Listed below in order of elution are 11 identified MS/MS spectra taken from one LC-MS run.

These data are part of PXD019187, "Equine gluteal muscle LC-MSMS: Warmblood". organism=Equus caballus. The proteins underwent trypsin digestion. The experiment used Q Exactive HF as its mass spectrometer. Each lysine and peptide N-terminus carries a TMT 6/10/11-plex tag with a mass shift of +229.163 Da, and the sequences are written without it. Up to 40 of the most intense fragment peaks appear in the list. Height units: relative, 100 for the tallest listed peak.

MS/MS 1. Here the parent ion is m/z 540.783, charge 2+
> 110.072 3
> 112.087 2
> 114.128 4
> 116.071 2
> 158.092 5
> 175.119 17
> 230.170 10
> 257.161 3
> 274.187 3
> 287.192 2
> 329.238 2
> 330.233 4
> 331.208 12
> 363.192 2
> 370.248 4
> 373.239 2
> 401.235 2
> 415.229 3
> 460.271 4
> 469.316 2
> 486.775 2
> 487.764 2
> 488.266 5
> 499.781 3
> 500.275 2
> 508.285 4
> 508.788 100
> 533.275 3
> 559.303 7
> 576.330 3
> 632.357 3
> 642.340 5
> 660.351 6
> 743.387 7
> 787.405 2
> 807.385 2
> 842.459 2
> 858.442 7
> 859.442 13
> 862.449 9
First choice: GNSATM(ox)VR
Est. probability: 99%
Explained peaks: R-NH3 immonium (112.087); y1-NH3 (158.092); y1 (175.119); whole tag (230.170); y2-NH3 (257.161); y2 (274.187); b1 (287.192); a2 (373.239); b2 (401.235); a3 (460.271); b3 (488.266); prec-CH4SO²⁺ (508.788); b4 (559.303); a5 (632.357); b5-H2O (642.340); b5 (660.351); b6-CH4SO (743.387); b6 (807.385); b7-CH4SO (842.459)

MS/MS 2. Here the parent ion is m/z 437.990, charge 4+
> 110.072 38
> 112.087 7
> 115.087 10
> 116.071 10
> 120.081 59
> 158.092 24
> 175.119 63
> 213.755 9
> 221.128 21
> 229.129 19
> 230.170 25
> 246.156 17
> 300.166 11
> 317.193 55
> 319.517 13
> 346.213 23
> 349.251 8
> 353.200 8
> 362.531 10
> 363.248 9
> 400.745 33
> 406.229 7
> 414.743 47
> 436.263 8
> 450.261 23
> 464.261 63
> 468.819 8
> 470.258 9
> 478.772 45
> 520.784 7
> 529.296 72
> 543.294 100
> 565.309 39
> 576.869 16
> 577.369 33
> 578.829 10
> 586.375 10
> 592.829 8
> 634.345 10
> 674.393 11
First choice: ARPHHAGEVTFAAR
Est. probability: 99%
Explained peaks: H immonium (110.072); R-NH3 immonium (112.087); F immonium (120.081); y1-NH3 (158.092); y1 (175.119); y2-NH3 (229.129); whole tag (230.170); y2 (246.156); y3-NH3 (300.166); y3 (317.193); b7³⁺ (319.517); b4²⁺ (346.213); b8³⁺ (362.531); b5-NH3²⁺ (406.229); b5²⁺ (414.743); b6²⁺ (450.261); y4 (464.261); b7-NH3²⁺ (470.258); b7²⁺ (478.772); b8²⁺ (543.294); y5 (565.309); b9²⁺ (592.829); b10-H2O²⁺ (634.345); b4-NH3 (674.393)

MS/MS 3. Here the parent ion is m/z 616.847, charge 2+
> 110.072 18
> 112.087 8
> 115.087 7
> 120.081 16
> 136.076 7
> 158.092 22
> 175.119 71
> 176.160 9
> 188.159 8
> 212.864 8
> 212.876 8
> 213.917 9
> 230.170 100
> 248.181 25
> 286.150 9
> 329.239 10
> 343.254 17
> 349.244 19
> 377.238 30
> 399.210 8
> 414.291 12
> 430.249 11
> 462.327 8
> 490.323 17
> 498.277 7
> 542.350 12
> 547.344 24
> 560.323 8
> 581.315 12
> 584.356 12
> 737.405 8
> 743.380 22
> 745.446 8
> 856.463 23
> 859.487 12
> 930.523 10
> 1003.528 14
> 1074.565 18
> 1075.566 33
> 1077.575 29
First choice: FLGPTNAQR
Est. probability: 99%
Explained peaks: R-NH3 immonium (112.087); F immonium (120.081); y1-NH3 (158.092); y1 (175.119); whole tag (230.170); y2-NH3 (286.150); a1 (349.244); b1 (377.238); a2 (462.327); b2 (490.323); b3 (547.344); y7 (743.380); b5 (745.446); y8 (856.463); b6 (859.487); b7 (930.523)

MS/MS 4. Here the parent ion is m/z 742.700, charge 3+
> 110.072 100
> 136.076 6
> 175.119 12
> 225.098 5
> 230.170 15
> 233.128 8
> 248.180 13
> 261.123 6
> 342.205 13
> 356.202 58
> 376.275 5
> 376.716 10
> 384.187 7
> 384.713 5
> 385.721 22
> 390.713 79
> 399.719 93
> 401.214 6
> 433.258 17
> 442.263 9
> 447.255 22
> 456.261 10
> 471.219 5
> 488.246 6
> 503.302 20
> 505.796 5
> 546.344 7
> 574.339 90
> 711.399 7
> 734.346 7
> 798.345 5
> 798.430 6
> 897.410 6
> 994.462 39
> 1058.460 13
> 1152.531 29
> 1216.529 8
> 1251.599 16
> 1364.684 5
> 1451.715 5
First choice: TTAAHSLVGTPYYM(ox)SPER
Est. probability: 99%
Explained peaks: H immonium (110.072); Y immonium (136.076); y1 (175.119); int. HS (225.098); whole tag (230.170); int. PY-CO (233.128); int. PY (261.123); b5²⁺ (356.202); y3-NH3 (384.187); b6-H2O²⁺ (390.713); b6²⁺ (399.719); y3 (401.214); b7-H2O²⁺ (447.255); b7²⁺ (456.261); y4-NH3 (471.219); y4 (488.246); b3 (503.302); b8²⁺ (505.796); a4 (546.344); b4 (574.339); b5 (711.399); y6-CH4SO (734.346); y6 (798.345); b6 (798.430); y7-CH4SO (897.410); y8-CH4SO (994.462); y8 (1058.460); y10-CH4SO (1152.531); y10 (1216.529); y11-CH4SO (1251.599); y12-CH4SO (1364.684); y13-CH4SO (1451.715)

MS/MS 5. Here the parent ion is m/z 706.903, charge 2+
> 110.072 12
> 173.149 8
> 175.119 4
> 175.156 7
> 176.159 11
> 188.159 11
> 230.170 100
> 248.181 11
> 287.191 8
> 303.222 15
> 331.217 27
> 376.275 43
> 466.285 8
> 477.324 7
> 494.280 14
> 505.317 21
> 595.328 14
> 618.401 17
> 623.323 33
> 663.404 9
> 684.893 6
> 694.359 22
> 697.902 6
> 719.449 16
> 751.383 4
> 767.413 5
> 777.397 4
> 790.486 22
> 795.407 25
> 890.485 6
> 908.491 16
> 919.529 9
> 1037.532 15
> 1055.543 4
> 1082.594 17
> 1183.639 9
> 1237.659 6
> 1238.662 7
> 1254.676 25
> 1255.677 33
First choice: TYEATLEK
Est. probability: 99%
Explained peaks: whole tag (230.170); a1 (303.222); b1 (331.217); y1 (376.275); a2 (466.285); b2 (494.280); y2 (505.317); a3 (595.328); y3 (618.401); b3 (623.323); b4 (694.359); prec-H2O²⁺ (697.902); y4 (719.449); a5 (767.413); b5-H2O (777.397); y5 (790.486); b5 (795.407); b6-H2O (890.485); b6 (908.491); y6 (919.529); b7 (1037.532); y7 (1082.594)

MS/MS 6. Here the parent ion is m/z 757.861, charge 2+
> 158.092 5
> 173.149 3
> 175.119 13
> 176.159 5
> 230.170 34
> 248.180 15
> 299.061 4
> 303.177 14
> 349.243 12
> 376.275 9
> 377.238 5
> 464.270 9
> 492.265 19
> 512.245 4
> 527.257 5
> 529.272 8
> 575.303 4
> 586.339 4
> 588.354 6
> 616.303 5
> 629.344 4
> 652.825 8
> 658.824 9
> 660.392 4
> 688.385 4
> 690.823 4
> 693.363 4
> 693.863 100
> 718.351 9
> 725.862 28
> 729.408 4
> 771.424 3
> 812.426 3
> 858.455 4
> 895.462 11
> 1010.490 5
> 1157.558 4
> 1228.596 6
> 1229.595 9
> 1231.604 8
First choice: FDM(ox)LM(ox)SPEGAR
Est. probability: 99%
Explained peaks: y1-NH3 (158.092); y1 (175.119); whole tag (230.170); y3 (303.177); a1 (349.243); b1 (377.238); a2 (464.270); b2 (492.265); y5-NH3 (512.245); y5 (529.272); b3-CH4SO (575.303); y6 (616.303); b4-CH4SO (688.385); prec-CH4SO²⁺ (725.862); y8-CH4SO (812.426)

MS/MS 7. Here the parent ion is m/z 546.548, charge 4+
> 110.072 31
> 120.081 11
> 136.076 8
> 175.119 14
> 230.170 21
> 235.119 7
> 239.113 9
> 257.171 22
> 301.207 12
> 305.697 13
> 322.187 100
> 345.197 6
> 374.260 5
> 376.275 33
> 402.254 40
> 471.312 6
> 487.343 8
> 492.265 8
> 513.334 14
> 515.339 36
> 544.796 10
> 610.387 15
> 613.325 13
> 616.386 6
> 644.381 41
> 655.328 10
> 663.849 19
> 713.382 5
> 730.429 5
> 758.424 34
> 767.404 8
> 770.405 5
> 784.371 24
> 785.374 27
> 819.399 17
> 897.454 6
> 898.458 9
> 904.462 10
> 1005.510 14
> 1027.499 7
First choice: ATLENVTHLRPVGEDFR
Est. probability: 99%
Explained peaks: H immonium (110.072); F immonium (120.081); y1 (175.119); whole tag (230.170); int. TH (239.113); b1 (301.207); y2 (322.187); a2 (374.260); b2 (402.254); a3 (487.343); b3 (515.339); y9²⁺ (544.796); y10²⁺ (613.325); a4 (616.386); b4 (644.381); y11²⁺ (663.849); y12²⁺ (713.382); a5 (730.429); b5 (758.424); y13²⁺ (770.405); y7 (819.399)
Probable co-eluting peptide: DFYELEPHK, 3+, precursor 545.96. Ions: y1 (376.275); b2 (492.265); y2 (513.334); y3 (610.387); b3 (655.328); b4 (784.371); b5 (897.454)

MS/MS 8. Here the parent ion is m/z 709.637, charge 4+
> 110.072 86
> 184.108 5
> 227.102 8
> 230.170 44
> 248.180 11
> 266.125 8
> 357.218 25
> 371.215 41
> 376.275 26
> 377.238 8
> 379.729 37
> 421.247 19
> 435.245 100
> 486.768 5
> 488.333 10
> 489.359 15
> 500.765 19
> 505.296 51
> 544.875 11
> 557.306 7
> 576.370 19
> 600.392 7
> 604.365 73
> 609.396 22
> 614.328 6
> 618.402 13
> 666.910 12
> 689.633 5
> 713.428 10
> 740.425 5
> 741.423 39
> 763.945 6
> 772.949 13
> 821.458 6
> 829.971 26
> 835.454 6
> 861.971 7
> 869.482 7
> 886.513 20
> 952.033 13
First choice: FQVHQMLNEM(ox)DELKELK
Est. probability: 99%
Explained peaks: H immonium (110.072); whole tag (230.170); int. HQ (266.125); b4²⁺ (371.215); y1 (376.275); b1 (377.238); b5²⁺ (435.245); y4²⁺ (488.333); y2 (489.359); b6²⁺ (500.765); b2 (505.296); y5²⁺ (544.875); b7²⁺ (557.306); a3 (576.370); y3-H2O (600.392); b3 (604.365); y6²⁺ (609.396); b8²⁺ (614.328); y3 (618.402); y7²⁺ (666.910); a4 (713.428); y8²⁺ (740.425); b4 (741.423); y10-CH4SO²⁺ (829.971); y10²⁺ (861.971); b5 (869.482)

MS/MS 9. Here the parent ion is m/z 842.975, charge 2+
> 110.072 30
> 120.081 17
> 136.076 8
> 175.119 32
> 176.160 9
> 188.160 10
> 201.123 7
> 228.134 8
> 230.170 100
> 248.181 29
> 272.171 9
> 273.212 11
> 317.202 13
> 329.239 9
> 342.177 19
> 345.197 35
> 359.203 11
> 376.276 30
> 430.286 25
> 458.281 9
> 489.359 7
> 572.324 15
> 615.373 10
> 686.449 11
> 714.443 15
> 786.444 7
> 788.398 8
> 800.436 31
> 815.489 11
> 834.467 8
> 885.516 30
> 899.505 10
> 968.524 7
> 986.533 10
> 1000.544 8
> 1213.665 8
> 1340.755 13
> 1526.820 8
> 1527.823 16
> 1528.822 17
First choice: DLNLDVSINLPSR
Est. probability: 99%
Explained peaks: y1 (175.119); int. SI (201.123); int. LN (228.134); whole tag (230.170); a1 (317.202); y3-NH3 (342.177); b1 (345.197); y3 (359.203); a2 (430.286); b2 (458.281); b3 (572.324); y7 (786.444); b5 (800.436); prec-NH3²⁺ (834.467); y8 (885.516); b6 (899.505); b7-H2O (968.524); b7 (986.533); y9 (1000.544); b9 (1213.665); y12 (1340.755)

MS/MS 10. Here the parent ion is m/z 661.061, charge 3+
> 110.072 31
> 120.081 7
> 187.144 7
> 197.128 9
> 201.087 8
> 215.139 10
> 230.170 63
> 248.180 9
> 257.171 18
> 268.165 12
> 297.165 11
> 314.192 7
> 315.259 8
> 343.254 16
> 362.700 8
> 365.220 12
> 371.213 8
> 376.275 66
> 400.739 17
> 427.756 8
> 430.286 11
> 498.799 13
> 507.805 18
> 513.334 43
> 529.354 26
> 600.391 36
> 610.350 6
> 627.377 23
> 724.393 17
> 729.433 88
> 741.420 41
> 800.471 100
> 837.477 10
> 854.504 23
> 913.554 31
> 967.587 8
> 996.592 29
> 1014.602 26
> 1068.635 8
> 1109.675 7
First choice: ISVAEALTLLNNHK
Est. probability: 99%
Explained peaks: H immonium (110.072); int. LT-CO (187.144); int. LT-H2O (197.128); int. AE (201.087); int. LT (215.139); whole tag (230.170); y2²⁺ (257.171); y3²⁺ (314.192); a1 (315.259); b1 (343.254); y4-NH3²⁺ (362.700); y4²⁺ (371.213); y1 (376.275); y5²⁺ (427.756); b2 (430.286); y2 (513.334); b3 (529.354); b4 (600.391); y3-NH3 (610.350); y3 (627.377); y4-NH3 (724.393); b5 (729.433); y4 (741.420); b6 (800.471); y5-NH3 (837.477); y5 (854.504); b7 (913.554); y6 (967.587); b8-H2O (996.592); b8 (1014.602); y7 (1068.635); b9-H2O (1109.675)

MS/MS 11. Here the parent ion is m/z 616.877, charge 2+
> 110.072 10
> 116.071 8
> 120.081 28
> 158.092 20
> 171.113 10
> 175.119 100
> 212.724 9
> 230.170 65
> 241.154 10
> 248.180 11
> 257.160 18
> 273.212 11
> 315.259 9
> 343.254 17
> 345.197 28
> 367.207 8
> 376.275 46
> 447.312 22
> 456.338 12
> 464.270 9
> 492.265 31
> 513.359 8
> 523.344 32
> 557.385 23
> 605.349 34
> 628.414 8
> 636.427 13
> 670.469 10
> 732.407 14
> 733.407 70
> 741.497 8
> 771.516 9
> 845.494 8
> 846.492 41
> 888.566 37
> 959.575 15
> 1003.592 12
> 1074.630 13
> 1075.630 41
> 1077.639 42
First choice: DFIQLLVR
Est. probability: 99%
Explained peaks: F immonium (120.081); y1-NH3 (158.092); y1 (175.119); whole tag (230.170); y2-NH3 (257.160); b1 (345.197); a2 (464.270); b2 (492.265); b3 (605.349); y5 (628.414); b4 (733.407); y6 (741.497); b5 (846.492); y7 (888.566); b6 (959.575)